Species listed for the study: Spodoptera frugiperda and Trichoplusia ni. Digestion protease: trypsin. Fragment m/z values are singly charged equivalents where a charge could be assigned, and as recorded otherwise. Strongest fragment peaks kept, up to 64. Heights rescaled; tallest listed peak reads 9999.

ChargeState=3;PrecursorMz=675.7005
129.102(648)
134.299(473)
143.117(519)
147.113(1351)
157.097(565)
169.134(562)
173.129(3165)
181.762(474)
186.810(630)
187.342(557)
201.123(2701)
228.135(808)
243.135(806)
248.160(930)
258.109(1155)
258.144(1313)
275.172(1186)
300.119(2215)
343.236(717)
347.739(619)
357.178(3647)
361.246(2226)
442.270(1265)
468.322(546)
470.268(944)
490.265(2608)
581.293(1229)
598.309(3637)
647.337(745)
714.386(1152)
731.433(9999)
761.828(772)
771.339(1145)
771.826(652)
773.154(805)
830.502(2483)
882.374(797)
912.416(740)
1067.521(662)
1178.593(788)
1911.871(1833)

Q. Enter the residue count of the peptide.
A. Number of residues: 19.

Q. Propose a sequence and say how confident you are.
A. LENLQPSDLGQVGEAIITK (prob. 0.99)

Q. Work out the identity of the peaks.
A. 129.102 (y1-H2O); 147.113 (y1); 157.097 (internal VG); 228.135 (internal NL); 243.135 (b2); 248.160 (y2); 258.109 (internal GEA); 300.119 (internal PSD); 343.236 (y3-H2O); 357.178 (b3); 361.246 (y3); 442.270 (a4); 470.268 (b4); 581.293 (b5-NH3); 598.309 (b5); 714.386 (y14++); 731.433 (y7); 830.502 (y8); 1067.521 (b10)

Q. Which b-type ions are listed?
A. b2, b3, b4, b5 and b10.